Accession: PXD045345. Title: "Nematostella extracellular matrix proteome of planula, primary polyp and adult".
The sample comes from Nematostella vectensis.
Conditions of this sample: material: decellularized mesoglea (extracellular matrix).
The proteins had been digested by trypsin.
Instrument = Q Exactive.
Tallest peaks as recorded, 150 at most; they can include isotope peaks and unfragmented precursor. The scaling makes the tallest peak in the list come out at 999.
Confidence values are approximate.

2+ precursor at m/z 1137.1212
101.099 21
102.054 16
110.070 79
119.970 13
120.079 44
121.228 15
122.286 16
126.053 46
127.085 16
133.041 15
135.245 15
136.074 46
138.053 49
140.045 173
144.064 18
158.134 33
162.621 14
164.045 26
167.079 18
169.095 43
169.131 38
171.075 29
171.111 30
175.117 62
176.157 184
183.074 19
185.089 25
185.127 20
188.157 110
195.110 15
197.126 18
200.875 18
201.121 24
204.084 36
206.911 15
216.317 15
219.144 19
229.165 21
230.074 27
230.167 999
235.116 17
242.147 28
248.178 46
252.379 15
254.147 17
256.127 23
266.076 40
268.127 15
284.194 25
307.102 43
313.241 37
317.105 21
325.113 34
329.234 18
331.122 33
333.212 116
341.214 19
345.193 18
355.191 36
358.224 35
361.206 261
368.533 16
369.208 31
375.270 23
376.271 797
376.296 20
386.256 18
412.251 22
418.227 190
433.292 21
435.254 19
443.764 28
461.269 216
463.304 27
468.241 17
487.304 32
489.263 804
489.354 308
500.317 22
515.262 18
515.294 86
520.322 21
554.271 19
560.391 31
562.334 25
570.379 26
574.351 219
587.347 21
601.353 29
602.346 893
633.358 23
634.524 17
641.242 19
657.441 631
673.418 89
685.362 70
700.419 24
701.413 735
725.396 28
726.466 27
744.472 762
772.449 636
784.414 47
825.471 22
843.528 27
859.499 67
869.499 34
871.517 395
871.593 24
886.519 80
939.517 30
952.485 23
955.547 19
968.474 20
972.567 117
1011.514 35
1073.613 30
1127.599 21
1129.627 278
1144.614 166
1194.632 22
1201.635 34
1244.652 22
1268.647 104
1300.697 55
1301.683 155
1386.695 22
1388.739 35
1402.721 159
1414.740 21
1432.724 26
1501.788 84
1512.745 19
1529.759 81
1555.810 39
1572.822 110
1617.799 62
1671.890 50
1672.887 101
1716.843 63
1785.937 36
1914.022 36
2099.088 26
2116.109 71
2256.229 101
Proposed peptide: (tmt)-MGAIVAVTGDGVNDSPALK(tmt) - confident, 99%
Monoisotopic mass: 2272.2503 Da
Precursor error: -9.9 ppm
Explained intensity: 75%
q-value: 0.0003
Source protein: Sodium/potassium-transporting ATPase subunit alpha (NEMVEDRAFT_v1g186331, A7S6M1)
Organism: Nematostella vectensis
Stretches of unproven order: none
Fragment ions: y1 (376.271), y2 (489.354), y3 (560.391), y4 (657.441), y5 (744.472), y6 (859.499), y9 (1129.627), y10 (1244.652), y11 (1301.683), y12 (1402.721), y13 (1501.788), y14 (1572.822), y15 (1671.890), b1 (361.206), b2 (418.227), b3 (489.263), b4 (602.346), b5 (701.413), b6 (772.449), b7 (871.517), b8 (972.567), b10 (1144.614), b11 (1201.635), b12 (1300.697), b13 (1414.740), b14 (1529.759), y5-H2O (726.466), y14-NH3 (1555.810), b14-NH3 (1512.745), a1 (333.212), a3 (461.269), a4 (574.351), a5 (673.418), a7 (843.528), int(SP-H2O) (167.079), int(PA) (169.095), int(VA) (171.111), int(SP) (185.089), int(AI) (185.127), int(VT) (201.121), int(ND) (230.074), int(GAI) (242.147), int(SPA) (256.127), int(AIV) (284.194), int(NDS) (317.105), int(TGDG) (331.122), int(GAIV) (341.214), int(SPAL) (369.208), whole tag (230.167)